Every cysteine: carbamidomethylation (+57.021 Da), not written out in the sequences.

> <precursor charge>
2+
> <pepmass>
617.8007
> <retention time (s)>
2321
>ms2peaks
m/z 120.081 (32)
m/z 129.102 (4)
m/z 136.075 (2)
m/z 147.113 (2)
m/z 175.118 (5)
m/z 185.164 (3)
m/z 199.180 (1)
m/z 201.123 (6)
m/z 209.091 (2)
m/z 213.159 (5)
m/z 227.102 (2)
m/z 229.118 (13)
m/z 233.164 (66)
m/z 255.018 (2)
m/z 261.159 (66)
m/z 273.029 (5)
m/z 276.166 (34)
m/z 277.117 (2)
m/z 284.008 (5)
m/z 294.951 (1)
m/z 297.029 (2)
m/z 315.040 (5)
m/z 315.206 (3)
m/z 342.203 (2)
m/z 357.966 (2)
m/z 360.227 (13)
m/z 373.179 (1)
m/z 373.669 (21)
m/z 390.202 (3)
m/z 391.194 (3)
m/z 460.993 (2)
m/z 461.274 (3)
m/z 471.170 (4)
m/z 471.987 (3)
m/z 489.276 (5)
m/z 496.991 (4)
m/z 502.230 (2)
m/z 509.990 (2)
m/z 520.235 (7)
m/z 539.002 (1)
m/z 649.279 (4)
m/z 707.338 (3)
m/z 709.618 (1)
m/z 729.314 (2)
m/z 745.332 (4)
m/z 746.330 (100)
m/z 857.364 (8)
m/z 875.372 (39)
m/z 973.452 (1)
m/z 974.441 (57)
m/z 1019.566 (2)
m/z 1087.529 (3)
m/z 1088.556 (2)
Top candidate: FLVEPQ[Deamidated]EDTR
Match confidence: near certain
Mods: deamidation on Q6; Formula: C54H83N13O20; From protein: Ubiquitin carboxyl-terminal hydrolase 11 (USP11, P51784); Protein positions: 232-241; Neutral mass: 1233.587 Da; Residues whose order the peaks leave open: none
Peak annotations: 120.08 immonium F; 175.12 y1; 185.16 LV-CO internal; 201.12 VE-CO internal; 209.09 EP-H2O internal; 213.16 LV internal; 227.10 EP internal; 229.12 VE internal; 233.16 a2; 261.16 b2; 276.17 y2; 342.20 LVE internal; 360.23 b3; 373.18 y3-H2O; 373.67 y6++; 391.19 y3; 471.17 PQ[Deamidated]ED internal; 502.23 y4-H2O; 520.24 y4; 649.28 y5; 746.33 y6; 857.36 y7-H2O; 875.37 y7; 974.44 y8; 1087.53 y9

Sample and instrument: The biological material was derived from Homo sapiens. The digesting enzyme was trypsin. Precursors were fragmented using HCD.